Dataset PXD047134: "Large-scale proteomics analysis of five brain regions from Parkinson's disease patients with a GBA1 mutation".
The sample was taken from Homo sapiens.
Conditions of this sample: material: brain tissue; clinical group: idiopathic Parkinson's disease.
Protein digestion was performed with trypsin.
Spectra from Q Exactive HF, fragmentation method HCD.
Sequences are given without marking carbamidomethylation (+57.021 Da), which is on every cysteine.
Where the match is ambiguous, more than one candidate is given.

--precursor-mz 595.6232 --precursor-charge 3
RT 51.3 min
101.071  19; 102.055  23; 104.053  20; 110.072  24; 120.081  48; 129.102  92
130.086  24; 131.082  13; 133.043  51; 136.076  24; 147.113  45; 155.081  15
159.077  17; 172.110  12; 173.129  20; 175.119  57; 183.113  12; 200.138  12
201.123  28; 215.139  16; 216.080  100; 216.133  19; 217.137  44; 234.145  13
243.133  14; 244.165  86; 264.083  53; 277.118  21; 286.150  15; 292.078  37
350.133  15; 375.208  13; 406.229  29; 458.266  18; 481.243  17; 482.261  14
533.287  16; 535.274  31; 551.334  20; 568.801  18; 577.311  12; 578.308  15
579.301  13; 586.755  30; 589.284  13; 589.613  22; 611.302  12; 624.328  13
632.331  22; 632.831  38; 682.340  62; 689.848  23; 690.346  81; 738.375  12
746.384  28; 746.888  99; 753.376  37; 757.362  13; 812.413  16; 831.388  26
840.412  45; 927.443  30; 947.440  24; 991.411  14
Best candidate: LSKEPSDTSSAFESTAK, 99%
Calculated monoisotopic mass: 1783.8476 Da | Error: +0.1 ppm | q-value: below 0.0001 | Protein: Nuclear receptor coactivator 7 (NCOA7, Q8NI08) | Location: 390-406 | Organism: Homo sapiens | Observed mass: 1783.848 Da | Residues whose order the peaks leave open: L1-S2, K3-T8, S14-A16
Labelled peaks: y1 = 147.113, y4 = 406.229, y5 = 535.274, y6 = 682.340, y7 = 753.376, y8 = 840.412, y9 = 927.443, b2 = 201.123, y1-H2O = 129.102, y1-NH3 = 130.086, y2-H2O = 200.138, b2-H2O = 183.113, a2 = 173.129, imm(E) = 102.055, imm(F) = 120.081